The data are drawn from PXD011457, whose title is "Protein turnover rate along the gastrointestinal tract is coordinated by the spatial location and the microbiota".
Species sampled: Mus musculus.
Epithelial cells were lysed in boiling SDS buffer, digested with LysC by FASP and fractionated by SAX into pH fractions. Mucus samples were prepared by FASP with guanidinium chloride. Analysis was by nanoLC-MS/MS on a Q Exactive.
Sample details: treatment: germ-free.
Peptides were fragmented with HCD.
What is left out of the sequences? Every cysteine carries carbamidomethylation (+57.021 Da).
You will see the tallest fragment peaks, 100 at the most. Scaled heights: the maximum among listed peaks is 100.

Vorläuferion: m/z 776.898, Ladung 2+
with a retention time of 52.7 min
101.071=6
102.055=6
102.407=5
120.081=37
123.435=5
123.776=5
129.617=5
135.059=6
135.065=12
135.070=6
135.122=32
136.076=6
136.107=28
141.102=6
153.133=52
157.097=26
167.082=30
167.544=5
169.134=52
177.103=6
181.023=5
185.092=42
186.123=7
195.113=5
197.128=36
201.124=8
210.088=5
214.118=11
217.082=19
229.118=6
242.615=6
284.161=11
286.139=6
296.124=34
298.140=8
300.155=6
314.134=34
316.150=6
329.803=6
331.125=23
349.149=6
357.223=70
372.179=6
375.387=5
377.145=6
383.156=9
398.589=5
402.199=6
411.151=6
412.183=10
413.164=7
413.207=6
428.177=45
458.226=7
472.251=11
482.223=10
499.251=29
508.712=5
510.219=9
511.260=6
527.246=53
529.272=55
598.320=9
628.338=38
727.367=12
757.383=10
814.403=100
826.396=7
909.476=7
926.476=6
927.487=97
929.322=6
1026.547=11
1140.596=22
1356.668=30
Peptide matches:
1. VPSENVLGEVGDGFK(+6) (firm, 99%)
Mods: a heavy SILAC label on K15
Elemental formula: C62[13C]6H107N17O24
Matched intensity: 83%
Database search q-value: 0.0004
Stretches of unproven order: G13-F14
Fragment matches:
- 153.133: y1
- 357.223: y3
- 472.251: y4
- 529.272: y5
- 628.338: y6
- 757.383: y7
- 814.403: y8
- 927.487: y9
- 1026.547: y10
- 1140.596: y11
- 1356.668: y13
- 727.367: y14++
- 197.128: b2
- 284.161: b3
- 413.207: b4
- 527.246: b5
- 135.122: y1-H2O
- 136.107: y1-NH3
- 511.260: y5-H2O
- 909.476: y9-H2O
- 510.219: b5-NH3
- 169.134: a2
- 499.251: a5
- 157.097: int VG
- 167.082: int PS-H2O
- 185.092: int PS
- 186.123: int NV-CO
- 201.124: int EV-CO
- 214.118: int NV
- 217.082: int SE
- 229.118: int EV
- 286.139: int GEV
- 296.124: int PSE-H2O
- 300.155: int LGE
- 314.134: int PSE
- 331.125: int SEN
- 377.145: int GDGF
- 428.177: int PSEN
- 102.055: E immonium
- 120.081: F immonium